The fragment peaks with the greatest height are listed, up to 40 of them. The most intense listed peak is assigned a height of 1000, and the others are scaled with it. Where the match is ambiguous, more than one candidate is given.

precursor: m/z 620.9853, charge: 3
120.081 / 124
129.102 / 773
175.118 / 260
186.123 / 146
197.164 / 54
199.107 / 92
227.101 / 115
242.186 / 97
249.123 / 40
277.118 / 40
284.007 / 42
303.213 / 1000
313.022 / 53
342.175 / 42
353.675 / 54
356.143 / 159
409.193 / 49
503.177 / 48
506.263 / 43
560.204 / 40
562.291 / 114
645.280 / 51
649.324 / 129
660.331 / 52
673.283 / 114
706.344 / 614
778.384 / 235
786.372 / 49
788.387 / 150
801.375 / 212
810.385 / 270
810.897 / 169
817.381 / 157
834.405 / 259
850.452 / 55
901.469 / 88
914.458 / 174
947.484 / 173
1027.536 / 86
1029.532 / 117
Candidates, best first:
1) KLPEEM(ox)GLLQGSSGDKR | 0.99
Precursor mass error: -3.8 ppm
Explained intensity: 67%
Bond coverage: 9 of 16
Protein: Cell surface glycoprotein MUC18 (MCAM, P43121)
Location: 616-632
Species: Homo sapiens
Residues whose order the peaks leave open: K1-L2, P3-G7, S13-D15
Assignments: 175.118 y1 | 303.213 y2 | 562.291 y5 | 649.324 y6 | 706.344 y7 | 353.675 y7 2+ | 834.405 y8 | 947.484 y9 | 810.385 y15 2+ | 242.186 b2 | 801.375 b7 | 914.458 b8 | 1027.536 b9 | 817.381 y8-NH3 | 409.193 y8-NH3 2+ | 778.384 y15-CH4SO 2+ | 199.107 int(PE-CO) | 227.101 int(PE) | 356.143 int(PEE) | 503.177 int(PEEM(ox)) | 673.283 int(PEEM(ox)GL)

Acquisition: Organism: Homo sapiens. Ion dissociation was performed by HCD.